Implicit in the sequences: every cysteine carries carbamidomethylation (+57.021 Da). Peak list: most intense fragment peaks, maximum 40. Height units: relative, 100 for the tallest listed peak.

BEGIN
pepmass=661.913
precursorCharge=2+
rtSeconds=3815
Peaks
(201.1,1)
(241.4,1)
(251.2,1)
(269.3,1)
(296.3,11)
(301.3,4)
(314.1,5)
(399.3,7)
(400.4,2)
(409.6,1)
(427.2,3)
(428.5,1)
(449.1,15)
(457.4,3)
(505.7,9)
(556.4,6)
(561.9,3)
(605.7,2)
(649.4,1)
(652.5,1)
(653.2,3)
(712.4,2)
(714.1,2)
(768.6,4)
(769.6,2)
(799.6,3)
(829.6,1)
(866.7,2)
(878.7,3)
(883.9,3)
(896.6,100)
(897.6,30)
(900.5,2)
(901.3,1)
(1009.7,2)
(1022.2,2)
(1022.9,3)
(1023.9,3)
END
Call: LSLLPSGVVRPGK
P(correct): 0.99
Other possibilities: n/a
Modified residues: none | Elemental formula: C60H107N17O16 | Calculated mass: 1321.8082 Da | Matched intensity: 84% | Bond coverage: 8 of 12 | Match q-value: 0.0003 | Protein: Adenylosuccinate synthetase (purA, B5ZMS8) | Protein positions: 52-64 | Precursor neutral mass: 1321.811 Da | Residues the ladder does not order: L1-S2, G7-V8, P11-K13
Marked peaks: y(9) at 896.6 | y(9) 13C at 897.6 | y(9)^2 at 449.1 | b(3)-H2O at 296.3 | y(10)^2 at 505.7 | a(4) at 399.3 | y(5) at 556.4 | y(3) at 301.3 | b(10) at 1022.9 | y(8) at 799.6 | y(4) at 457.4 | b(4) at 427.2 | y(11)^2 at 561.9 | parent-H2O^2 at 653.2 | y(9)-H2O at 878.7 | y(10) at 1009.7 | b(9) at 866.7 | y(7) at 712.4

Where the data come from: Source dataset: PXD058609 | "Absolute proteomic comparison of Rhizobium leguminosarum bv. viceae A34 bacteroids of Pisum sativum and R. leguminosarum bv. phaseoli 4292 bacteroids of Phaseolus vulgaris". Experimental condition: material: root nodule bacteroids. Enzymatic digestion was performed using trypsin. Spectra were acquired by CID fragmentation; the instrument was LTQ Orbitrap. The fragment scans are low resolution (about ±0.5 m/z).